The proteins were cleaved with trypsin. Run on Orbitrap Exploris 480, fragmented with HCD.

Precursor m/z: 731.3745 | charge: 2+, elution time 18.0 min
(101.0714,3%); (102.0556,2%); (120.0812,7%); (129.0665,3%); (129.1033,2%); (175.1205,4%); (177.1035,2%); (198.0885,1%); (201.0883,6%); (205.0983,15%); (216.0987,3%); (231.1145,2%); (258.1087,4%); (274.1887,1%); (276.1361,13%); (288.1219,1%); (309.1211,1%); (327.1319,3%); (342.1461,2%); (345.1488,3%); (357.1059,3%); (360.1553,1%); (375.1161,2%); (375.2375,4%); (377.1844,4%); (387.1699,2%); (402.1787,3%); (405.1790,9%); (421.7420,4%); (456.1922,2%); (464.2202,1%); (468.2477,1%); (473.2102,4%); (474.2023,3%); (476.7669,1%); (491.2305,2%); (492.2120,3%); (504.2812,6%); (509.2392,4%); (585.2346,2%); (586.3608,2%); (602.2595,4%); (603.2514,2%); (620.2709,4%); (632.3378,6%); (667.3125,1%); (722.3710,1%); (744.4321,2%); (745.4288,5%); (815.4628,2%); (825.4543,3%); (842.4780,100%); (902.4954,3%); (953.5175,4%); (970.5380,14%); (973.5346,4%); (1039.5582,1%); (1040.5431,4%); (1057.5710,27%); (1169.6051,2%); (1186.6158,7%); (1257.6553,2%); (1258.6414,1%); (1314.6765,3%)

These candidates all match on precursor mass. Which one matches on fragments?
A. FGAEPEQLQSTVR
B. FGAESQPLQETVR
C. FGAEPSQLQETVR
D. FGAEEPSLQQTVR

FGAESQPLQETVR, labeled B. b and y ions that find a matching peak: 10 for A, 18 for B, 13 for C and 11 for D.

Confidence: very strong
What each peak is: 842.4780 y7, 1057.5710 y9, 205.0983 b2, 970.5380 y8, 276.1361 b3, 405.1790 b4, 1186.6158 y10, 120.0812 immonium F, 632.3378 y5, 504.2812 y4, 201.0883 AE internal, 745.4288 y6, 175.1205 y1, 377.1844 a4, 602.2595 b6-18, 258.1087 QE internal, 375.2375 y3, 1040.5431 y9-17, 953.5175 y8-17, 620.2709 b6, 421.7420 y7^2, 129.0665 GA internal, 825.4543 y7-17, 474.2023 b5-18, 101.0714 immonium Q, 216.0987 SQ internal, 1314.6765 y12, 492.2120 b5, 1257.6553 y11, 387.1699 b4-18, 177.1035 a2, 102.0556 immonium E, 274.1887 y2, 464.2202 a5, 722.3710 p-18^2, 1039.5582 y9-18, 476.7669 y8-18^2, 468.2477 PLQE internal, 198.0885 SQ-18 internal, 288.1219 AES internal